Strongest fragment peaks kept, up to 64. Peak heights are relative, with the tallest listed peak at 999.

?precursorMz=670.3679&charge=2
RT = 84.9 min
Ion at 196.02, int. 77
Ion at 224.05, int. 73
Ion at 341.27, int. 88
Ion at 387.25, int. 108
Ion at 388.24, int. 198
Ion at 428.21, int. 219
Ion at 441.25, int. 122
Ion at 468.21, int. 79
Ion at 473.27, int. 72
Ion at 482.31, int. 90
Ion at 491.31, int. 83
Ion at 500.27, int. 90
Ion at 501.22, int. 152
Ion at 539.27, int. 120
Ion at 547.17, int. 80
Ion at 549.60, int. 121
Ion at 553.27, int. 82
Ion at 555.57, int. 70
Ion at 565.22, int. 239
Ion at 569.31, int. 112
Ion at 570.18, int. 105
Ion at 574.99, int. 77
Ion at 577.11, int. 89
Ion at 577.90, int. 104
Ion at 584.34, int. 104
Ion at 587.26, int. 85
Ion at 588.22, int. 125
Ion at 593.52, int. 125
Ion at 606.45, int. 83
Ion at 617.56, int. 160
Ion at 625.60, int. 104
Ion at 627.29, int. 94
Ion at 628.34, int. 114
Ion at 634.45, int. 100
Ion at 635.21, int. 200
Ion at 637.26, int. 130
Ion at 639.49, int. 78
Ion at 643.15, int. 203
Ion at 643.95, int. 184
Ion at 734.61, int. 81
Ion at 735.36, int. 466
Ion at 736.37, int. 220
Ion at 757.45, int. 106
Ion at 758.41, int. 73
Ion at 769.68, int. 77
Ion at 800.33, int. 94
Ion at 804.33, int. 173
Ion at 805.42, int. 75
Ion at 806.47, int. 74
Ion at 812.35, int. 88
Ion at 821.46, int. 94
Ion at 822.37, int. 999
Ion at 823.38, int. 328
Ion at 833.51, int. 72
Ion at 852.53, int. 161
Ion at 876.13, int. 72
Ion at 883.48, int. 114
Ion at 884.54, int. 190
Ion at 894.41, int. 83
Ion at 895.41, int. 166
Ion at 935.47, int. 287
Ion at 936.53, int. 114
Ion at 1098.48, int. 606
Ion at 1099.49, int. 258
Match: QIYLSGLHSWK(+8), probability 99%
Formula: C57[13C]6H94N14[15N]2O16; Monoisotopic mass: 1338.7176 Da; Error: +2.7 ppm; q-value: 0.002; Protein: Carnitine O-palmitoyltransferase 1, liver isoform (CPT1A, P50416); Location: 30-40; Protein's organism: Homo sapiens; Precursor neutral mass: 1338.721 Da
Peak annotations: 341.27 = y2 +WK(+8), 428.21 = y3 +S, 565.22 = y4 +H, 735.36 = y6 +GL, 822.37 = y7 +S, 935.47 = y8 +L, 468.21 = y8^2+, 1098.48 = y9 +Y, 606.45 = y10^2+ +I, 804.33 = y7-18, 224.05 = b2-18, 387.25 = b3-18, 388.24 = b3-17, 500.27 = b4-18, 501.22 = b4-17, 587.26 = b5-18, 588.22 = b5-17, 757.45 = b7-18, 894.41 = b8-18, 895.41 = b8-17, 736.37 = y6 M+1, 823.38 = y7 M+1, 936.53 = y8 M+1, 1099.49 = y9 M+1

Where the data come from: Derived from Homo sapiens. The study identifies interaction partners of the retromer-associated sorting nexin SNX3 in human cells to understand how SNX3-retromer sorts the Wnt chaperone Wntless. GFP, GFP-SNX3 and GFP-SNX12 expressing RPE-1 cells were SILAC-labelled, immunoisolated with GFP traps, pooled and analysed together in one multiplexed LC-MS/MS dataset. Sample details: strain: RPE-1; material: cell lysate; extract: GFP nanotrap immunoprecipitation; silac channels: GFP (light), GFP-SNX3 (medium), GFP-SNX12 (heavy). Digestion protease: trypsin. MS/MS on LTQ Orbitrap Velos, fragmentation by CID. MS2 resolution: low (0.5 m/z tolerance).